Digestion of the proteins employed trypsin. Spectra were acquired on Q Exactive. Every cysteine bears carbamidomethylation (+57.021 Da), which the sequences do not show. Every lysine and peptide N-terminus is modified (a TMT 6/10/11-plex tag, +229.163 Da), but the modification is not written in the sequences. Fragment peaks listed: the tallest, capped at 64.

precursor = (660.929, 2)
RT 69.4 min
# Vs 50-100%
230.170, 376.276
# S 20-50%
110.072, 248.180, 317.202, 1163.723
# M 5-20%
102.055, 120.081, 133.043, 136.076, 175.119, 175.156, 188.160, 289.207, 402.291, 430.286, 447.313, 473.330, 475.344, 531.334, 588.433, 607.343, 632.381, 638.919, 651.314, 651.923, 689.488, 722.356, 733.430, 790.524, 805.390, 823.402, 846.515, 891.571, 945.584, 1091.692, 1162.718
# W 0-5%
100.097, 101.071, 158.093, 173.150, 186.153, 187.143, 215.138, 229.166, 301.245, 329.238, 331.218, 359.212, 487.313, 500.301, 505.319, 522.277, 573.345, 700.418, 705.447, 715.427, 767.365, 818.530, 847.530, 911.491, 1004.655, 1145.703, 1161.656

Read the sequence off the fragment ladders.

Precursor m/z 660.929 at 2+ works out to 1319.843 Da neutral mass.

y series, read from the C-terminus, starting from water plus a proton (19.018):
y1 376.276: +357.258 = K(+229.16)
y2 475.344: +99.068 = V
y3 588.433: +113.089 = L/I
y5 790.524: +202.091 = a mass that would fit A + M, or T + T
y6 891.571: +101.047 = T
y7 1004.655: +113.084 = L/I
Between the last y ion and the whole peptide (MH+): 316.20 = S with the terminal +229.16

Stepping through the b ions from the N-terminus, beginning from a proton (1.007):
b1 317.202: +316.195 = S with the terminal +229.16
b2 430.286: +113.084 = L/I
b3 531.334: +101.048 = T
b4 632.381: +101.047 = T
b5 733.430: +101.049 = T
b6 846.515: +113.085 = L/I
b7 945.584: +99.069 = V
Whole peptide (MH+, less water) minus the last b ion: 357.26 = K(+229.16)

Matched peptide: SLTTTLVK. Calculated mass: 1319.843 Da. The steps do not tell L from I, so the letters chosen there are not shown by the ladders.

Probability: 0.99
Annotated peaks: 230.170: intact tag, 376.276: y_1, 317.202: b_1, 430.286: b_2, 475.344: y_2, 733.430: b_5, 846.515: b_6, 531.334: b_3, 790.524: y_5, 632.381: b_4, 891.571: y_6, 289.207: a_1, 945.584: b_7, 651.923: p-H2O++, 402.291: a_2, 588.433: y_3, 1004.655: y_7